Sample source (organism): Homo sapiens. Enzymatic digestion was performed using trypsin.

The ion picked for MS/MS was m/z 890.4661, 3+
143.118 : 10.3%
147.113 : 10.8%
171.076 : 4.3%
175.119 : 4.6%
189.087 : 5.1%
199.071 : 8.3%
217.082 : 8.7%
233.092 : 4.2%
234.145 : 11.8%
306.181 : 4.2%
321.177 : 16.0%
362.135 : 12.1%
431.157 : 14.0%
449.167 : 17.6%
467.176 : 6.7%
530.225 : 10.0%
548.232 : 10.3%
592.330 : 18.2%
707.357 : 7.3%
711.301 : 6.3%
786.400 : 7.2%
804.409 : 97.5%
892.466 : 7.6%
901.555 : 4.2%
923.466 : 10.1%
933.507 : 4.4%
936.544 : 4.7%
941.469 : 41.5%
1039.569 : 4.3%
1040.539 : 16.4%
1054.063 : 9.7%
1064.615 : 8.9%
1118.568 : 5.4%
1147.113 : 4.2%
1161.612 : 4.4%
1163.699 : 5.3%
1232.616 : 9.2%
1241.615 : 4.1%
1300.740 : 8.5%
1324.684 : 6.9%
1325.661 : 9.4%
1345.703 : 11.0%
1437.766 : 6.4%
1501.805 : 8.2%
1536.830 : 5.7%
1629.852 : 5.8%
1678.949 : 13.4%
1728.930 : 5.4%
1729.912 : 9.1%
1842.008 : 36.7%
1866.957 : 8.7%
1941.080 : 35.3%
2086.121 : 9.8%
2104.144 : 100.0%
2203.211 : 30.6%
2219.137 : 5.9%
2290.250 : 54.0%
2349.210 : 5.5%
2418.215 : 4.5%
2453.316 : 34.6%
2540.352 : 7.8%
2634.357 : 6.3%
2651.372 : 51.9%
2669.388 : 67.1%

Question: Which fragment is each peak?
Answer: 147.113 [y1 +K], 234.145 [y2 +S], 321.177 [y3 +S], 592.330 [y6 +TGI], 707.357 [y7 +D], 804.409 [y8 +P], 941.469 [y9 +H], 1040.539 [y10 +V], 1324.684 [y12 +K[+27.9949]Q], 1437.766 [y13 +L], 1536.830 [y14 +V], 2203.211 [y19], 2290.250 [y20 +S], 2453.316 [y21 +Y], 2540.352 [y22 +S], 217.082 [b2 +ES], 467.176 [b4 +YS], 1232.616 [b10], 1345.703 [b11 +L], 1501.805 [b12 +K[+27.9949]], 1629.852 [b13 +Q], 1728.930 [b14 +V], 1118.568 [b19 2+], 2349.210 [b20 +I], 786.400 [y8-H2O], 923.466 [y9-H2O], 199.071 [b2-H2O], 362.135 [b3-H2O], 449.167 [b4-H2O], 2418.215 [b21-H2O], 189.087 [a2], 2669.388 [precursor]

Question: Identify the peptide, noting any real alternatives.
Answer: ESYSIYVYKVLK[+27.9949]QVHPDTGISSK
How sure: very likely, 90%

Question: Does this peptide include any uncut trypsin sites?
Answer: 1 altogether: after K9.

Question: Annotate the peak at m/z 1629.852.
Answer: The signal at m/z 1629.852 corresponds to b13, namely the first 13 residues (ESYSIYVYKVLKQ), charge 1+.

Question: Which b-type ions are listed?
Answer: b2, b4, b10, b11, b12, b13, b14, b19 and b20.